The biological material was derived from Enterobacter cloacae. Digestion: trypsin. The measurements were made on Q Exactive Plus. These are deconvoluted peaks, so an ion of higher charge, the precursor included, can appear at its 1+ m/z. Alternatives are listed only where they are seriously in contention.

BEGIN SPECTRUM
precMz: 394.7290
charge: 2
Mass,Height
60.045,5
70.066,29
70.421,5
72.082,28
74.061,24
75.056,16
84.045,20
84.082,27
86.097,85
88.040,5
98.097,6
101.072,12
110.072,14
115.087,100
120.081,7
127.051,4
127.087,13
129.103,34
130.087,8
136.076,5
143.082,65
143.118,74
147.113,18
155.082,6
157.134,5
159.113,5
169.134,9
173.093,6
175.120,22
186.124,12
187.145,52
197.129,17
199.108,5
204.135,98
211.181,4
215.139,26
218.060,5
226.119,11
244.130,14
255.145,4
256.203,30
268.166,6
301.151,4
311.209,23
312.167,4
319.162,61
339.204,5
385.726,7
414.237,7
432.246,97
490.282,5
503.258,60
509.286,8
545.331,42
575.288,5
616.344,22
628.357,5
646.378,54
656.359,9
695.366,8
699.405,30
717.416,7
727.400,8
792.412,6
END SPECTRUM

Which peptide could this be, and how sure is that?
#1 AATIIDGK (prob. 99%)

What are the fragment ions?
- y1+, 147.113
- y2+, 204.135
- y3+, 319.162
- y4+, 432.246
- y5+, 545.331
- y6+, 646.378
- y7+, 717.416
- b2+, 143.082
- b3+, 244.130
- y1-H2O+, 129.103
- y1-NH3+, 130.087
- y2-H2O+, 186.124
- y3-H2O+, 301.151
- y4-H2O+, 414.237
- y7-H2O+, 699.405
- b3-H2O+, 226.119
- b4-H2O+, 339.204
- a2+, 115.087
- p-H2O++, 385.726
- internal AT-H2O, 155.082
- internal AT, 173.093
- internal TI-CO, 187.145
- internal TI-H2O, 197.129
- internal TI, 215.139
- imm T, 74.061
- imm K-NH3, 84.082
- imm L/I, 86.097
- imm D, 88.040